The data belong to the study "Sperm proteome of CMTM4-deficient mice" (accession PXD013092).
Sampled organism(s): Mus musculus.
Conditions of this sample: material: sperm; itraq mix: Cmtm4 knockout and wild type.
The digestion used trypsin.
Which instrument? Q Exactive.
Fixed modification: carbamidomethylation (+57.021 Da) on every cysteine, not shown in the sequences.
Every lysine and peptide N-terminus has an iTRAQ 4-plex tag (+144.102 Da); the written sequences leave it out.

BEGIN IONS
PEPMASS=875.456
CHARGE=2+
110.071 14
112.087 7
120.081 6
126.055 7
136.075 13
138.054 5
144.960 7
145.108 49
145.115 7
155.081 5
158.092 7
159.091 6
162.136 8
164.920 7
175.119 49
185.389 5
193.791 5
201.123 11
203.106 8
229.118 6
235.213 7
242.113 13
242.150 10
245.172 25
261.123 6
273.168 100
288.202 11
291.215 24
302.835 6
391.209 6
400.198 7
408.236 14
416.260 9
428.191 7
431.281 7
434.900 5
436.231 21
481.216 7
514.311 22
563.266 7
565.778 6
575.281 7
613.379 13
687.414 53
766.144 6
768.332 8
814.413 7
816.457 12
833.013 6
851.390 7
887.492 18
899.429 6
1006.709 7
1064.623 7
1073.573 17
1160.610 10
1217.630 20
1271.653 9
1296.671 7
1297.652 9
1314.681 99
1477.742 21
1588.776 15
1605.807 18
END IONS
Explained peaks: 175.119 (y1) | 288.202 (y2) | 416.260 (y3) | 687.414 (y6) | 816.457 (y7) | 887.492 (y8) | 1073.573 (y9) | 1160.610 (y10) | 1217.630 (y11) | 1314.681 (y12) | 1477.742 (y13) | 273.168 (b1) | 436.231 (b2) | 158.092 (y1-NH3) | 1296.671 (y12-H2O) | 1297.652 (y12-NH3) | 245.172 (a1) | 408.236 (a2) | 155.081 (PG internal) | 242.113 (PGS internal) | 242.150 (LQ internal) | 261.123 (YP internal) | 428.191 (PGSW internal) | 112.087 (imm(R-NH3)) | 136.075 (imm(Y)) | 159.091 (imm(W)) | 145.108 (whole tag)
Best match: QYPGSWAEGTLQLR
Confidence: very high, 99%
Matched intensity: 66%; Bond coverage: 11 of 13; Protein: Synaptotagmin-like protein 4 (Sytl4, Q9R0Q1); Protein positions: 650-663; Protein's organism: Mus musculus; Precursor neutral mass: 1748.897 Da